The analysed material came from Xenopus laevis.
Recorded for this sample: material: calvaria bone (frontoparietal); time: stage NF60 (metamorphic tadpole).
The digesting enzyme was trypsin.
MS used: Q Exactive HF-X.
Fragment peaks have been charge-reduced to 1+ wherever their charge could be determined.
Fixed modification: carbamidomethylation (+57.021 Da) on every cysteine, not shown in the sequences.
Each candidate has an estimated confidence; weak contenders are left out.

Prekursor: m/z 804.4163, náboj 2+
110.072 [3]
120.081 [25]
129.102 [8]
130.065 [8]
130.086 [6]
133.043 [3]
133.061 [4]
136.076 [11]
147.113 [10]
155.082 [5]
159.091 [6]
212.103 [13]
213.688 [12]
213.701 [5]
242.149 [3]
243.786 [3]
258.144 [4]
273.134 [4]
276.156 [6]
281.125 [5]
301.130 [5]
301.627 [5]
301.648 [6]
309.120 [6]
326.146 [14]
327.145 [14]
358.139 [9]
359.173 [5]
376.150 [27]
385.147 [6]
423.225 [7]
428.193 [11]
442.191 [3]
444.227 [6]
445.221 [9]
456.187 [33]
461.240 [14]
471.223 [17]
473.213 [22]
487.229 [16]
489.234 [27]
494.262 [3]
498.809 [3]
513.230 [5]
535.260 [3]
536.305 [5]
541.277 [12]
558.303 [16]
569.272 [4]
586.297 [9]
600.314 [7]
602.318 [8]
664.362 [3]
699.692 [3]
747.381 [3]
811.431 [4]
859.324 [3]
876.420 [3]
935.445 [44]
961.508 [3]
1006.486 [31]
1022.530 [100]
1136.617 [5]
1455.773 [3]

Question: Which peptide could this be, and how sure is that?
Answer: PGGNFIPNFQLFEK
Match confidence: 99%

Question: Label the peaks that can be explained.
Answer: 120.081 [imm F] | 129.102 [y1-H2O+] | 130.086 [y1-NH3+] | 147.113 [y1+] | 155.082 [b2+] | 212.103 [b3+] | 242.149 [int(QL)] | 258.144 [y2-H2O+] | 276.156 [y2+] | 309.120 [b4-NH3+] | 326.146 [b4+] | 359.173 [int(PNF)] | 423.225 [y3+] | 445.221 [a5+] | 456.187 [b5-NH3+] | 473.213 [b5+] | 487.229 [int(PNFQ)] | 536.305 [y4+] | 558.303 [a6+] | 569.272 [b6-NH3+] | 586.297 [b6+] | 600.314 [int(PNFQL)] | 664.362 [y5+] | 747.381 [y13-NH3++] | 811.431 [y6+] | 1022.530 [y8+]